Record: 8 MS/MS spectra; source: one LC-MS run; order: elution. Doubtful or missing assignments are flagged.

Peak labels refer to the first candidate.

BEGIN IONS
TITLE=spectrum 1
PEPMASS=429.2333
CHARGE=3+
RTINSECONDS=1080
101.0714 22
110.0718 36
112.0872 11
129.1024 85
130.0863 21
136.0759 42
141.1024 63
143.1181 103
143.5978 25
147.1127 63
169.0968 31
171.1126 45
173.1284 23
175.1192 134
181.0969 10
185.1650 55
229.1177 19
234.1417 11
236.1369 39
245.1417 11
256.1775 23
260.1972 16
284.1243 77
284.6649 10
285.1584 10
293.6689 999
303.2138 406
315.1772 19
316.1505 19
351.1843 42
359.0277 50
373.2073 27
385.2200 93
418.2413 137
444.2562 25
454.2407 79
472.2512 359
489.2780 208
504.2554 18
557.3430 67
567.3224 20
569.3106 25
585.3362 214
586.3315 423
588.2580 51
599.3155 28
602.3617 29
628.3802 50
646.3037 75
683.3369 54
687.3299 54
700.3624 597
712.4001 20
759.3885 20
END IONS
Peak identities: 147.1127: y1 | 303.2138: y2 | 418.2413: y3 | 489.2780: y4 | 245.1417: y4²⁺ | 586.3315: y5 | 293.6689: y5²⁺ | 700.3624: b7 | 129.1024: y1-H2O | 130.0863: y1-NH3 | 143.5978: y2-NH3²⁺ | 472.2512: y4-NH3 | 236.1369: y4-H2O²⁺ | 284.6649: y5-H2O²⁺ | 285.1584: y5-NH3²⁺ | 141.1024: int. PA-CO | 169.0968: int. PA | 284.1243: int. PDA | 112.0872: imm. R-NH3
Assignment: VPDAGFIPADRK
Reliability: very likely, 90%
Explained intensity: 69%; Protein match: phosphoserine transaminase (LMG27198_02170, A0A9W6GQU4)

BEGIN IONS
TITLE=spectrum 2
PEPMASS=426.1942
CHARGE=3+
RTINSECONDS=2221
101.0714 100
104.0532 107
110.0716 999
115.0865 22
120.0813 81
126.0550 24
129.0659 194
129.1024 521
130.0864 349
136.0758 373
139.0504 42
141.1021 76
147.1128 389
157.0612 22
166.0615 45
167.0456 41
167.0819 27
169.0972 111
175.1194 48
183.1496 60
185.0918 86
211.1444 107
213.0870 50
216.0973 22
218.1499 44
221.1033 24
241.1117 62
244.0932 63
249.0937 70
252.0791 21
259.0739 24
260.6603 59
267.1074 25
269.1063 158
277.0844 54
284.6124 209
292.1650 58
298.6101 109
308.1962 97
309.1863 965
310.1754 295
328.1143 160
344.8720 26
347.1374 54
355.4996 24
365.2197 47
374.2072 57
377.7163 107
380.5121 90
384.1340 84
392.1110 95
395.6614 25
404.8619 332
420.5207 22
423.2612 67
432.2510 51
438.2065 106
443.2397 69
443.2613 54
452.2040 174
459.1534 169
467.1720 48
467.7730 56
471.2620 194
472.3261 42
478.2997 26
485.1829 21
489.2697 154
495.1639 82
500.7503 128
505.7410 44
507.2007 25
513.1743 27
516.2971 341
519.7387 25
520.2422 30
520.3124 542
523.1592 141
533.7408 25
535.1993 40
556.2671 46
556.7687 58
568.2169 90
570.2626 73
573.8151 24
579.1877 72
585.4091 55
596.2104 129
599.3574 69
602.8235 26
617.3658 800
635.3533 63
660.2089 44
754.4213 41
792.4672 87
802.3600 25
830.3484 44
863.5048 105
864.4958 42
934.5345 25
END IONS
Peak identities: 147.1128: y1 | 310.1754: y2 | 423.2612: y3 | 520.3124: y4 | 260.6603: y4²⁺ | 617.3658: y5 | 309.1863: y5²⁺ | 754.4213: y6 | 377.7163: y6²⁺ | 443.2397: y7²⁺ | 500.7503: y8²⁺ | 277.0844: b2 | 392.1110: b3 | 523.1592: b4 | 660.2089: b5 | 129.1024: y1-H2O | 130.0864: y1-NH3 | 292.1650: y2-H2O | 556.2671: y9-H2O²⁺ | 213.0870: b2-CH4SO | 259.0739: b2-H2O | 328.1143: b3-CH4SO | 459.1534: b4-CH4SO | 596.2104: b5-CH4SO | 249.0937: a2 | 404.8619: prec-CH4SO³⁺ | 420.5207: prec-NH3³⁺ | 183.1496: int. PL-CO | 211.1444: int. PL | 241.1117: int. MH-CO | 269.1063: int. MH | 308.1962: int. PPL | 374.2072: int. PLY | 384.1340: int. DMH | 471.2620: int. PPLY | 513.1743: int. EDMH | 104.0532: imm. M | 110.0716: imm. H | 136.0758: imm. Y | 556.7687: y9-H2O²⁺ isotope
Assignment: M[+15.9949]EDMHPPLYK
Reliability: near certain, 99%
Explained intensity: 68%

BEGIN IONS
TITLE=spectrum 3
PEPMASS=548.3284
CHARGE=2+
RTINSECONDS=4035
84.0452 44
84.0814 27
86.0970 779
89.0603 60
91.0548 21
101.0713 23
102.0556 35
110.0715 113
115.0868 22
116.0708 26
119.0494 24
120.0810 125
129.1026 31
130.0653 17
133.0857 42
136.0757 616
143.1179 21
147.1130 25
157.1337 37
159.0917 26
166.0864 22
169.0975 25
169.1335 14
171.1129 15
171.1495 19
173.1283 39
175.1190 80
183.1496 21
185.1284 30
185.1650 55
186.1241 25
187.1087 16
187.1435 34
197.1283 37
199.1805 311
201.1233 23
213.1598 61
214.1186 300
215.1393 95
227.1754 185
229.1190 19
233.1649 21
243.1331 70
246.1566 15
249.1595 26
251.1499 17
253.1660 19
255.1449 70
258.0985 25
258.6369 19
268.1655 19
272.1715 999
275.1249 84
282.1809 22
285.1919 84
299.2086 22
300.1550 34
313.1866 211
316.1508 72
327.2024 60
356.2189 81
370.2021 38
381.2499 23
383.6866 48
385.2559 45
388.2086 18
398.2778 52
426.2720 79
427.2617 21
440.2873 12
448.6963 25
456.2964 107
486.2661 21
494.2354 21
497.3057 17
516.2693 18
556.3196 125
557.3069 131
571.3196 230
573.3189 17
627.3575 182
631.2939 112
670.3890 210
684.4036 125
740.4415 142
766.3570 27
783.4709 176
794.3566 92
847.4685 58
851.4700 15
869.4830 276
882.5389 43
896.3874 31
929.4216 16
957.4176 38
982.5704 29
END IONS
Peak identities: 175.1190: y1 | 272.1715: y2 | 385.2559: y3 | 556.3196: y5 | 627.3575: y6 | 740.4415: y7 | 869.4830: y8 | 982.5704: y9 | 227.1754: b2 | 356.2189: b3 | 255.1449: y2-NH3 | 851.4700: y8-H2O | 199.1805: a2 | 157.1337: int. LA-CO | 185.1284: int. LA | 215.1393: int. LE-CO | 243.1331: int. LE | 84.0452: imm. E-H2O | 86.0970: imm. L/I | 102.0556: imm. E
Assignment: ILELAGNIPR
Reliability: near certain, 99%
Explained intensity: 45%

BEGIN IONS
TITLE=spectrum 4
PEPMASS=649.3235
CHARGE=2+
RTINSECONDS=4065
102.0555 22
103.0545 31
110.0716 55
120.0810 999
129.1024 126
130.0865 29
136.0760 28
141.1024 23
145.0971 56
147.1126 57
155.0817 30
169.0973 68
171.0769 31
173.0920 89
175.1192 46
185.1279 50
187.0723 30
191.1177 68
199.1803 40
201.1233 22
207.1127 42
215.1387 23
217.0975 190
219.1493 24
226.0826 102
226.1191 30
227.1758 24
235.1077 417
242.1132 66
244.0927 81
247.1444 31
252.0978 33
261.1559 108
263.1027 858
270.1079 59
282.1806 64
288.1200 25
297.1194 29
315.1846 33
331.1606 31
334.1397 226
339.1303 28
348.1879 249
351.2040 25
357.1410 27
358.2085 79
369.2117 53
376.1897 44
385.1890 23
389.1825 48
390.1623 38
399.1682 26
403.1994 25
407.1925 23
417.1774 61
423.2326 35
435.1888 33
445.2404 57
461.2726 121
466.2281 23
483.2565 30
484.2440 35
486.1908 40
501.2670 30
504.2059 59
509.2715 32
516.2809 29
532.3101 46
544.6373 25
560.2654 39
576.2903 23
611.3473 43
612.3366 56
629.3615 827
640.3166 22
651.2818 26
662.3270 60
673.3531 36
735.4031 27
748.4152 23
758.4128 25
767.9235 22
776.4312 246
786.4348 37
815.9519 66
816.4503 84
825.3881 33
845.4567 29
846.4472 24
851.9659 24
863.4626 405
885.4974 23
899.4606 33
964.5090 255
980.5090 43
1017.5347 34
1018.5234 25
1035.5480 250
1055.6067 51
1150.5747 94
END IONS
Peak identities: 147.1126: y1 | 261.1559: y2 | 348.1879: y3 | 461.2726: y4 | 532.3101: y5 | 629.3615: y6 | 315.1846: y6²⁺ | 776.4312: y7 | 863.4626: y8 | 964.5090: y9 | 1035.5480: y10 | 1150.5747: y11 | 263.1027: b2 | 334.1397: b3 | 435.1888: b4 | 129.1024: y1-H2O | 130.0865: y1-NH3 | 331.1606: y3-NH3 | 611.3473: y6-H2O | 612.3366: y6-NH3 | 758.4128: y7-H2O | 845.4567: y8-H2O | 423.2326: y8-H2O²⁺ | 1017.5347: y10-H2O | 1018.5234: y10-NH3 | 509.2715: y10-H2O²⁺ | 417.1774: b4-H2O | 504.2059: b5-H2O | 651.2818: b6-H2O | 235.1077: a2 | 407.1925: a4 | 640.3166: prec-H2O²⁺ | 141.1024: int. PA-CO | 145.0971: int. AT-CO | 155.0817: int. AT-H2O | 169.0973: int. PA | 173.0920: int. AT | 185.1279: int. AL | 187.0723: int. DA | 201.1233: int. LS | 270.1079: int. DAT-H2O | 282.1806: int. PAL | 288.1200: int. DAT | 369.2117: int. PALS | 403.1994: int. SFPA | 483.2565: int. PALSN | 120.0810: imm. F
Assignment: FDATSFPALSNK
Reliability: likely, 65%
Competing matches: FDTASFPALSNK, long shot, 10%; other, long shot, 25%

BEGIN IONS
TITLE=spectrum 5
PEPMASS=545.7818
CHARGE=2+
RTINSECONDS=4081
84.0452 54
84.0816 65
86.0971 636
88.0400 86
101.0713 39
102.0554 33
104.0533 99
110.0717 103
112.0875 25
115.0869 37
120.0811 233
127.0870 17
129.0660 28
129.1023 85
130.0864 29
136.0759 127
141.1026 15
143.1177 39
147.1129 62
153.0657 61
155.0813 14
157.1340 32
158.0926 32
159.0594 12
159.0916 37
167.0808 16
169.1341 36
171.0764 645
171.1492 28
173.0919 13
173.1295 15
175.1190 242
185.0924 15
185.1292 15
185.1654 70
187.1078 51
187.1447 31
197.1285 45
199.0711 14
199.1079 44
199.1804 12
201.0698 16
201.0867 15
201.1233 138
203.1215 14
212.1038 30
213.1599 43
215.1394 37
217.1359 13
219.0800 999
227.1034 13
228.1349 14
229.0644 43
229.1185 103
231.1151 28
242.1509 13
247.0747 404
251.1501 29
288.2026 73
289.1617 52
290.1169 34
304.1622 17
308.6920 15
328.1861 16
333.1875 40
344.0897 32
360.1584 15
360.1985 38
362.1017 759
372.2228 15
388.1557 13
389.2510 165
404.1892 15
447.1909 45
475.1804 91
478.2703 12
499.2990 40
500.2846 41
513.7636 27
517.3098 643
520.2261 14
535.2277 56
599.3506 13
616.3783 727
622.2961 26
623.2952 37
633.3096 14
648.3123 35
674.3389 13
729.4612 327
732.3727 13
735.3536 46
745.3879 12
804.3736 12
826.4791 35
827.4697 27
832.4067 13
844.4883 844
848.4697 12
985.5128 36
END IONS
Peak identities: 175.1190: y1 | 288.2026: y2 | 389.2510: y3 | 517.3098: y4 | 616.3783: y5 | 308.6920: y5²⁺ | 729.4612: y6 | 844.4883: y7 | 247.0747: b2 | 362.1017: b3 | 475.1804: b4 | 158.0926: y1-NH3 | 372.2228: y3-NH3 | 499.2990: y4-H2O | 500.2846: y4-NH3 | 599.3506: y5-NH3 | 826.4791: y7-H2O | 827.4697: y7-NH3 | 229.0644: b2-H2O | 344.0897: b3-H2O | 88.0400: a1 | 219.0800: a2 | 447.1909: a4 | 185.1654: int. IV-CO | 187.1447: int. TL-CO | 197.1285: int. TL-H2O | 201.1233: int. DI-CO | 213.1599: int. IV | 215.1394: int. TL | 228.1349: int. VQ | 229.1185: int. DI | 328.1861: int. DIV | 360.1584: int. MDI | 84.0452: imm. Q-NH3 | 86.0971: imm. L/I | 101.0713: imm. Q | 104.0533: imm. M | 112.0875: imm. R-NH3
Assignment: DMDIVQTLR
Reliability: toss-up, 45%
Competing matches: DMDLVQTLR, toss-up, 45%

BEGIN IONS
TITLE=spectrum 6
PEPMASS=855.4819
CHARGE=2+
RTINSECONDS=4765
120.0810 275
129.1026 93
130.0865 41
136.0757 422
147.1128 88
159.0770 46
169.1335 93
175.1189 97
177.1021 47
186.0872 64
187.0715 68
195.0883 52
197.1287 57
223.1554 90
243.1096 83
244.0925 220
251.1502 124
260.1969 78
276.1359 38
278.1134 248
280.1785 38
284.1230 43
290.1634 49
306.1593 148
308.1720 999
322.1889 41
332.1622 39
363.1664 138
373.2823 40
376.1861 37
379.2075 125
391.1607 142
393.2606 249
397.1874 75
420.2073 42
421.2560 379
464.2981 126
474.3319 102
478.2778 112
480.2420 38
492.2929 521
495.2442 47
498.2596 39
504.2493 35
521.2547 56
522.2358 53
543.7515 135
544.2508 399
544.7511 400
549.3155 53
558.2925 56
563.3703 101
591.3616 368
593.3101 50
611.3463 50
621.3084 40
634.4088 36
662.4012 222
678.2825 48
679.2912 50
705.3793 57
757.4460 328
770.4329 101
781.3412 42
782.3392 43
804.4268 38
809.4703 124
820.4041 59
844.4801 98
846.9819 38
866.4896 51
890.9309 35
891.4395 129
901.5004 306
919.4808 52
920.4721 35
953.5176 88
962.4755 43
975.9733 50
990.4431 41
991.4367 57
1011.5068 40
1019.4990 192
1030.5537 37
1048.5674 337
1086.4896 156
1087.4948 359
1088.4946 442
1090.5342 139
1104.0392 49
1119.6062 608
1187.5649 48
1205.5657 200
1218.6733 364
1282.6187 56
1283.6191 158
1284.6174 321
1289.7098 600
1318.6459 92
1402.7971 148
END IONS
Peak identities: 147.1128: y1 | 260.1969: y2 | 373.2823: y3 | 474.3319: y4 | 757.4460: y7 | 844.4801: y8 | 901.5004: y9 | 1048.5674: y10 | 1119.6062: y11 | 1218.6733: y12 | 1289.7098: y13 | 1402.7971: y14 | 770.4329: y15²⁺ | 308.1720: b3 | 421.2560: b4 | 492.2929: b5 | 591.3616: b6 | 662.4012: b7 | 809.4703: b8 | 866.4896: b9 | 953.5176: b10 | 129.1026: y1-H2O | 130.0865: y1-NH3 | 1030.5537: y10-H2O | 290.1634: b3-H2O | 280.1785: a3 | 393.2606: a4 | 464.2981: a5 | 563.3703: a6 | 634.4088: a7 | 159.0770: int. GE-CO | 187.0715: int. GE | 195.0883: int. GH | 223.1554: int. HI-CO | 251.1502: int. HI | 276.1359: int. AFG | 284.1230: int. PGE | 322.1889: int. HIA | 363.1664: int. AFGS | 379.2075: int. GHIA | 498.2596: int. PGETL | 120.0810: imm. F
Assignment: LGHIAVAFGSPGETLLK
Reliability: near certain, 99%
Explained intensity: 55%; Protein match: Methanol oxidation system protein MoxJ (moxJ, A0A3G8MBM1)

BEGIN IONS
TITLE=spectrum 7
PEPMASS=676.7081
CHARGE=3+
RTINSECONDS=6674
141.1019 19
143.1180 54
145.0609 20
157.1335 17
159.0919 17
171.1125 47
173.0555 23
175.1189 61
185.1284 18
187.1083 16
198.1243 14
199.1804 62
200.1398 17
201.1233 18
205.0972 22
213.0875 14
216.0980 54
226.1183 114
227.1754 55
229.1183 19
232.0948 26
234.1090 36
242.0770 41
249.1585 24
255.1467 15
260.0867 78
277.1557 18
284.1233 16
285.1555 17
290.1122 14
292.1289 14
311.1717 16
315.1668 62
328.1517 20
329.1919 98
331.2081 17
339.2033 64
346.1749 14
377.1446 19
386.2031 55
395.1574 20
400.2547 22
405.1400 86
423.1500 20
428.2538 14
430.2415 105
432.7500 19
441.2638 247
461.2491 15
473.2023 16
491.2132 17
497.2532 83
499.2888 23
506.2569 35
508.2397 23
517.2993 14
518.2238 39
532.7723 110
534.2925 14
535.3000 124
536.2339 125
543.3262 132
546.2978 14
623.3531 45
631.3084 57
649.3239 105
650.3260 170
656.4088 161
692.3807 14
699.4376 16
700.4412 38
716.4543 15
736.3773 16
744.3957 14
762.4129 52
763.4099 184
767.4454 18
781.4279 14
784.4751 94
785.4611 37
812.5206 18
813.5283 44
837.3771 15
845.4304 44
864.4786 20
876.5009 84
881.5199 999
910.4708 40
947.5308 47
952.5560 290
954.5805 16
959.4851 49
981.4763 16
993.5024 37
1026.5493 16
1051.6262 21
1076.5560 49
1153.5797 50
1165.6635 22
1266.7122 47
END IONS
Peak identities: 175.1189: y1 | 329.1919: y3 | 430.2415: y4 | 543.3262: y5 | 656.4088: y6 | 784.4751: y7 | 881.5199: y8 | 441.2638: y8²⁺ | 952.5560: y9 | 1051.6262: y10 | 1165.6635: y11 | 1266.7122: y12 | 173.0555: b2 | 260.0867: b3 | 423.1500: b4 | 536.2339: b5 | 649.3239: b6 | 762.4129: b7 | 1076.5560: b10 | 255.1467: y2-NH3 | 767.4454: y7-NH3 | 432.7500: y8-NH3²⁺ | 876.5009: y16-NH3²⁺ | 242.0770: b3-H2O | 405.1400: b4-H2O | 518.2238: b5-H2O | 631.3084: b6-H2O | 744.3957: b7-H2O | 845.4304: b8-H2O | 959.4851: b9-H2O | 145.0609: a2 | 232.0948: a3 | 395.1574: a4 | 508.2397: a5 | 143.1180: int. VA-CO | 171.1125: int. VA | 198.1243: int. PQ-CO | 199.1804: int. LI-CO | 216.0980: int. TN | 226.1183: int. PQ | 227.1754: int. LI | 249.1585: int. YL-CO | 277.1557: int. YL | 285.1555: int. NVA | 315.1668: int. TNV | 339.2033: int. PQL | 386.2031: int. TNVA
Assignment: DGSYLILTNVAPQLLTGPR
Reliability: near certain, 99%
Explained intensity: 70%; Protein match: Uncharacterized protein (EHO51_11570, A0A3G8M876)

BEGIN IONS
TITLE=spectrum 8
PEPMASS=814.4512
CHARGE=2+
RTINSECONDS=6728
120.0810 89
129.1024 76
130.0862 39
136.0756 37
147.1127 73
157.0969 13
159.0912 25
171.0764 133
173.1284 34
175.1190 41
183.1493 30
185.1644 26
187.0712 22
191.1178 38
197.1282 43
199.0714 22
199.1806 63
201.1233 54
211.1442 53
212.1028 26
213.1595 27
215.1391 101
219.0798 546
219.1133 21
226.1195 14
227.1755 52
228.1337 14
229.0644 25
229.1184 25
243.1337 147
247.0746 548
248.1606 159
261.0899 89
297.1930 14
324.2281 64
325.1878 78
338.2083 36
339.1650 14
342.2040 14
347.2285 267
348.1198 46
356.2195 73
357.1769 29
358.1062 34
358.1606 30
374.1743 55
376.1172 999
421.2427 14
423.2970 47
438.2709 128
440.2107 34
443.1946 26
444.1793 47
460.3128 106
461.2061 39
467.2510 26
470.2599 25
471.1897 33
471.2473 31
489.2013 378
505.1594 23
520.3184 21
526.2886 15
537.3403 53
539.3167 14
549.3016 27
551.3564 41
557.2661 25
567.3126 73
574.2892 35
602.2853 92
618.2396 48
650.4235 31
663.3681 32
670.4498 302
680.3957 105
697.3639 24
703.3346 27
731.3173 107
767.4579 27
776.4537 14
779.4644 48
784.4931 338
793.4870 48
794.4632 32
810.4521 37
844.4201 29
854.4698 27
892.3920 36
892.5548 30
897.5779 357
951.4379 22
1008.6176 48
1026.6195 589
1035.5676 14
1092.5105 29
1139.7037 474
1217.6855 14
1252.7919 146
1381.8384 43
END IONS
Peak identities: 147.1127: y1 | 248.1606: y2 | 347.2285: y3 | 460.3128: y4 | 670.4498: y6 | 784.4931: y7 | 897.5779: y8 | 1026.6195: y9 | 1139.7037: y10 | 1252.7919: y11 | 1381.8384: y12 | 247.0746: b2 | 376.1172: b3 | 489.2013: b4 | 602.2853: b5 | 844.4201: b7 | 129.1024: y1-H2O | 130.0862: y1-NH3 | 1008.6176: y9-H2O | 229.0644: b2-H2O | 358.1062: b3-H2O | 471.1897: b4-H2O | 219.0798: a2 | 348.1198: a3 | 461.2061: a4 | 574.2892: a5 | 173.1284: int. VT-CO | 183.1493: int. PL-CO | 185.1644: int. IV-CO | 199.1806: int. LL-CO | 201.1233: int. VT | 211.1442: int. PL | 212.1028: int. NP | 213.1595: int. IV | 215.1391: int. EL-CO | 227.1755: int. LL | 228.1337: int. IN | 243.1337: int. EL | 261.0899: int. ME | 324.2281: int. PLI | 325.1878: int. INP | 338.2083: int. ELL-H2O | 339.1650: int. EIN-H2O | 356.2195: int. ELL | 357.1769: int. EIN | 374.1743: int. MEL | 423.2970: int. PLIV | 438.2709: int. INPL | 470.2599: int. LEIN
Assignment: DMELLEINPLIVTK
Reliability: near certain, 99%
Explained intensity: 80%; Protein match: Succinate--CoA ligase [ADP-forming] subunit beta (sucC, A0ABX6EHY9)

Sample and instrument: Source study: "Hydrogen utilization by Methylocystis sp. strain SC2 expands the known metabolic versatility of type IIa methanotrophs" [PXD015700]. Sample organism: Methylocystis hydrogenophila. The sample: strain: SC2; material: cells. Protein cleavage by trypsin. What were the spectra measured on? Q Exactive.